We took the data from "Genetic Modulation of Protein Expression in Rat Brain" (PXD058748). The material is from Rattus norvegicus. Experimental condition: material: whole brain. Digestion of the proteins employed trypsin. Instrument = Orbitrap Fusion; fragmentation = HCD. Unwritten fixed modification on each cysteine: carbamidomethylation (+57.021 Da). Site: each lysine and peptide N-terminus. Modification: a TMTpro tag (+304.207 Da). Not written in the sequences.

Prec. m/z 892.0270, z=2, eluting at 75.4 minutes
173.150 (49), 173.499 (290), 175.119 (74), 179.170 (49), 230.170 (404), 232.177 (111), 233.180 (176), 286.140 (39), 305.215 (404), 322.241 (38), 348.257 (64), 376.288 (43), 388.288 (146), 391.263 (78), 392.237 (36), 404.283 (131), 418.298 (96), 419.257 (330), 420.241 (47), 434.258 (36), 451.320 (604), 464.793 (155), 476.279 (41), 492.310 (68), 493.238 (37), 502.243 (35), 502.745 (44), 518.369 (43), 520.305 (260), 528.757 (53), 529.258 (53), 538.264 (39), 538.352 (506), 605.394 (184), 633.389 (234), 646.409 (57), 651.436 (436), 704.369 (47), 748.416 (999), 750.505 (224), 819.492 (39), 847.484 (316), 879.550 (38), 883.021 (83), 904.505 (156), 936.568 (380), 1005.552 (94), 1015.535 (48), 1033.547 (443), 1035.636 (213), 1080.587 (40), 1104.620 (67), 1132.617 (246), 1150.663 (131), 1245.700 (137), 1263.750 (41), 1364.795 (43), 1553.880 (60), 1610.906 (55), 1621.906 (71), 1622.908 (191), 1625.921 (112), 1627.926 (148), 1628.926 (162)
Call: NTLDVGEVLSK
Conf.: secure, 99%
Other possibilities: none found
Modified residues: only the fixed ones
Molecular formula: C66[13C]14H137N15[15N]4O25
Theoretical neutral mass: 1782.0384 Da
Mass error: +0.6 ppm
Matched intensity: 68%
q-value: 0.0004
From protein: ArfGAP with GTPase domain, ankyrin repeat and PH domain 1 (Agap1, A0A8I6AWZ3)
Residues: 436-446
Taxon: Rattus norvegicus
Neutral mass: 1782.039 Da
Order not shown by the fragments: none
Interpreted peaks: 451.320 is y1; 538.352 is y2; 651.436 is y3; 750.505 is y4; 879.550 is y5; 936.568 is y6; 1035.636 is y7; 1150.663 is y8; 1263.750 is y9; 1364.795 is y10; 419.257 is b1; 520.305 is b2; 633.389 is b3; 748.416 is b4; 847.484 is b5; 904.505 is b6; 1033.547 is b7; 1132.617 is b8; 1245.700 is b9; 1015.535 is b7-H2O; 391.263 is a1; 492.310 is a2; 605.394 is a3; 819.492 is a5; 1005.552 is a7; 1104.620 is a8; 883.021 is precursor-H2O++; 286.140 is internal VGE; 305.215 is cleaved tag